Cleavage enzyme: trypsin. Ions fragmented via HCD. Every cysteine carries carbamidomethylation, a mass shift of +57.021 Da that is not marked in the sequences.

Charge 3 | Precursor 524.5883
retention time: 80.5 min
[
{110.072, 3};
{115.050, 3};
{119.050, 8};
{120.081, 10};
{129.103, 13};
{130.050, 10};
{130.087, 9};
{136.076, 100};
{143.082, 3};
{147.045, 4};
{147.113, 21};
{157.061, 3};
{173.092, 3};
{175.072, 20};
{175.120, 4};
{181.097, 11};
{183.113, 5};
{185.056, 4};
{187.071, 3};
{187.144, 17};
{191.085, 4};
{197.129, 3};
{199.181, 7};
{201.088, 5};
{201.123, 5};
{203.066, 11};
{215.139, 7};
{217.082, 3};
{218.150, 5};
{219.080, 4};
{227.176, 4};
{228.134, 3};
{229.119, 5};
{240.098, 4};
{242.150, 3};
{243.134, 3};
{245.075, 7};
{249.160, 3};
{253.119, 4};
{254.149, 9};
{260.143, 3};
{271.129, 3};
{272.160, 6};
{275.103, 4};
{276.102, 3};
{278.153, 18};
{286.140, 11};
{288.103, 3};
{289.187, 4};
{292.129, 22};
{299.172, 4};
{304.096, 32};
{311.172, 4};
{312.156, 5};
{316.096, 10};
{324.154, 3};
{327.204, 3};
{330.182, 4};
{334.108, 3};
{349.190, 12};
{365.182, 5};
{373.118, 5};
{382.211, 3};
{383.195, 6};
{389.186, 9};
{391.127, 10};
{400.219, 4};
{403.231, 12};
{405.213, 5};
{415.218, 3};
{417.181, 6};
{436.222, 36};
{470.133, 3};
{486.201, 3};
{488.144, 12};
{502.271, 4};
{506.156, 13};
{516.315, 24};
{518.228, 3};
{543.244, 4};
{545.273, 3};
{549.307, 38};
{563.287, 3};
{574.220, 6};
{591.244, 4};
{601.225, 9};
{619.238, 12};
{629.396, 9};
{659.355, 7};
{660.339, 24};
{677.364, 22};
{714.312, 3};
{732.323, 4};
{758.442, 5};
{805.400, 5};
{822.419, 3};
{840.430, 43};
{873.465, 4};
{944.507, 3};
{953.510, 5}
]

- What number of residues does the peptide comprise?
  The peptide has 14 residues.

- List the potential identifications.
  DSMGDLIYQLSAMK
Certainty: 0.99
Alternative assignments: none found

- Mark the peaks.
  129.103 [y1-H2O]; 130.087 [y1-NH3]; 136.076 [Imm-Y]; 147.113 [y1]; 175.072 [a2]; 183.113 [LS-H2O internal]; 185.056 [b2-H2O]; 191.085 [SM-CO internal]; 199.181 [LI-CO internal]; 201.123 [LS internal]; 203.066 [b2]; 219.080 [SM internal]; 227.176 [LI internal]; 229.119 [DL internal]; 242.150 [QL internal]; 254.149 [LSA-H2O internal]; 260.143 [y2-H2O]; 272.160 [LSA internal]; 276.102 [SMG internal]; 278.153 [y2]; 286.140 [GDL internal]; 292.129 [YQ internal]; 304.096 [MGD internal]; 316.096 [b3-H2O]; 330.182 [y6-H2O^2+]; 334.108 [b3]; 349.190 [y3]; 373.118 [b4-H2O]; 391.127 [b4]; 400.219 [QLSA internal]; 405.213 [IYQ internal]; 417.181 [MGDL internal]; 436.222 [y4]; 488.144 [b5-H2O]; 506.156 [b5]; 549.307 [y5]; 591.244 [a6]; 601.225 [b6-H2O]; 619.238 [b6]; 659.355 [y6-H2O]; 660.339 [y6-NH3]; 677.364 [y6]; 714.312 [b7-H2O]; 732.323 [b7]; 822.419 [y7-H2O]; 840.430 [y7]; 953.510 [y8]